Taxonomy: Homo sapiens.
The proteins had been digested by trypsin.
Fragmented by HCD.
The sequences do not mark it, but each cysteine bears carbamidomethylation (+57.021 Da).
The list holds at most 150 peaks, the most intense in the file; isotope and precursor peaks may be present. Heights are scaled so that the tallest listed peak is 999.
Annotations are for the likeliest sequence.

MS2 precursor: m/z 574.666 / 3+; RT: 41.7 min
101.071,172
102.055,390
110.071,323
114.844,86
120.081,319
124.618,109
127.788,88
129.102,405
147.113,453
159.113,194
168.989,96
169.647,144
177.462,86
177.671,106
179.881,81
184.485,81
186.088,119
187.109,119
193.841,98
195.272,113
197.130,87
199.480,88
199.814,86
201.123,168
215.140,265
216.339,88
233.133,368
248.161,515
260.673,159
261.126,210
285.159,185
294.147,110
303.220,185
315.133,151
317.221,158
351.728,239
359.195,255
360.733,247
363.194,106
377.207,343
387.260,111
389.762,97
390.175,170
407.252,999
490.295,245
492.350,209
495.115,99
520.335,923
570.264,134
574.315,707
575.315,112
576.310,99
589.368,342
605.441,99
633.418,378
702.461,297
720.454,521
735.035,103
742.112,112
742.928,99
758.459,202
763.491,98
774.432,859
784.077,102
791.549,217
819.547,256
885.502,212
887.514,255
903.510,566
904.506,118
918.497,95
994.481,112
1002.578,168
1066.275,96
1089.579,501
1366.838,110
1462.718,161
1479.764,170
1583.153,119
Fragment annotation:
- 101.071: immonium Q
- 102.055: immonium E
- 110.071: immonium H
- 129.102: y1-H2O
- 147.113: y1
- 159.113: internal SV-CO
- 186.088: internal GQ
- 187.109: internal SV
- 201.123: internal LS
- 248.161: y2
- 260.673: b4^2
- 285.159: internal GQV
- 315.133: internal EGQ
- 351.728: b6-H2O^2
- 359.195: y3-H2O
- 360.733: b6^2
- 377.207: y3
- 407.252: b3
- 490.295: y4
- 520.335: b4
- 589.368: y5
- 633.418: b5
- 720.454: b6
- 774.432: y7
- 1089.579: y10
Best hit: RLHLLSVEGQVIETK, secure, 99%
Modified residues: none
Molecular formula: C76H132N22O23
Calculated monoisotopic mass: 1720.9836 Da
Intensity explained: 52%
Protein match: Cytochrome P450 20A1 (CYP20A1, Q6UW02)
Residues: 429-443
Taxon: Homo sapiens